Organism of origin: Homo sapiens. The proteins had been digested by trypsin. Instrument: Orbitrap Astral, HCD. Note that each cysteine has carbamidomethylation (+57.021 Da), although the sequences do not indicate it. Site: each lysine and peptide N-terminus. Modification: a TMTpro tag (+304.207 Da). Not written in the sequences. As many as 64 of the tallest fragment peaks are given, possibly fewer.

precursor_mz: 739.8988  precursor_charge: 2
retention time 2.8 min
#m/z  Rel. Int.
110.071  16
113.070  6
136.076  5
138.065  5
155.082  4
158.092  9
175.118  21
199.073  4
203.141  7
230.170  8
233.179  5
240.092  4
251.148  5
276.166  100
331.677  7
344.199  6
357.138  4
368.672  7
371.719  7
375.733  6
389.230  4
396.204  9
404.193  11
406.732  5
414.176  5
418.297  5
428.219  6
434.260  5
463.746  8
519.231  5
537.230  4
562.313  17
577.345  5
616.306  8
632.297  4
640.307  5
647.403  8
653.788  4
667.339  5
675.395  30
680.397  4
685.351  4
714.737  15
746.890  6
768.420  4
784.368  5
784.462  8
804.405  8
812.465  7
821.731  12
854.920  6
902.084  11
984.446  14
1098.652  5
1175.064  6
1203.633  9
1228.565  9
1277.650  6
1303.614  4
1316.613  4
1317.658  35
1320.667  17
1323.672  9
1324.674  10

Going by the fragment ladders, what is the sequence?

The precursor appears at m/z 739.8988 with charge 2+; its neutral mass is 1477.783 Da.

y ladder, starting at 19.018 for water plus a proton, read from the C-terminus:
y1 175.118: +156.100 = R
y2 276.166: +101.048 = T
y(n) 667.339: +391.173 = an unassigned stretch
y(n) 804.405: +137.066 = H
Remainder from the last y ion to MH+: 674.39 = an unassigned stretch

The b ions, taken from the N-terminus, build up from a proton (1.007):
b1 434.260: +433.253 = E with the terminal +304.21
b2 562.313: +128.053 = Q
b3 675.395: +113.082 = L/I
b4 812.465: +137.070 = H
b(n) 1203.633: +391.168 = an unassigned stretch
MH+ less water exceeds the last b ion by 257.15, corresponding to a gap (could be R + T, in either order)

So far the sequence reads EQLH[gap 391.168]TR, with masses in place of the unread parts. Any L could be I.

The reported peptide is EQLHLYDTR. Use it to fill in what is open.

- LYD: calculated 391.174, observed 391.168
The peptide's calculated mass is 1477.785 Da.

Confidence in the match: very high, 99%
Assignments: 175.118 (y1); 276.166 (y2); 667.339 (y5); 804.405 (y6); 434.260 (b1); 562.313 (b2); 675.395 (b3); 812.465 (b4); 406.732 (b4++); 1203.633 (b7); 158.092 (y1-NH3); 537.230 (y4-NH3); 647.403 (a3); 784.462 (a4); 251.148 (internal LH); 110.071 (immonium H); 136.076 (immonium Y)